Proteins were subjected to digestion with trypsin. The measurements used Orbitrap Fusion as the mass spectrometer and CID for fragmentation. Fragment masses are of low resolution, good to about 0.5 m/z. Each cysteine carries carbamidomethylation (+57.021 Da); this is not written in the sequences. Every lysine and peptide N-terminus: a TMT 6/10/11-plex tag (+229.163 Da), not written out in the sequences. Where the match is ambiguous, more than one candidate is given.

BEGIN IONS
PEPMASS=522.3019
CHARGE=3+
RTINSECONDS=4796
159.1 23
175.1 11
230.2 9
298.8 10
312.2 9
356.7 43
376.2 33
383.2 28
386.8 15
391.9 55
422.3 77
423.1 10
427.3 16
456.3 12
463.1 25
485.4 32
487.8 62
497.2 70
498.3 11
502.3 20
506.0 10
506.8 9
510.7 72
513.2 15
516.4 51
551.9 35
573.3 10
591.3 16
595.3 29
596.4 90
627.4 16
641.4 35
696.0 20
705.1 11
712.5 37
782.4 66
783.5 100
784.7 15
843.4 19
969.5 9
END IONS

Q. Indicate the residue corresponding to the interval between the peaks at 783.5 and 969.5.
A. The gap equals 186.0 and corresponds to tryptophan (W), which has a residue mass of 186.1.

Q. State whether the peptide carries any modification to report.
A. No, there is none to report.

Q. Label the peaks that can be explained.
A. y1 (175.1), y2 (312.2), y3 (383.2), y4 (497.2), y5 (596.4), y5 2+ (298.8), y6 (782.4), y6 2+ (391.9), y7 2+ (427.3), y8 2+ (463.1), b2 (456.3), b4 (641.4), b5 (712.5), b6 (783.5), b7 (969.5), b7 2+ (485.4), b10 2+ (627.4), b11 2+ (696.0), precursor-H2O 3+ (516.4), W immonium (159.1), y4 isotope (498.3)

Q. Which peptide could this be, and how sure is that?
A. IIANAAWVNAHR [confident]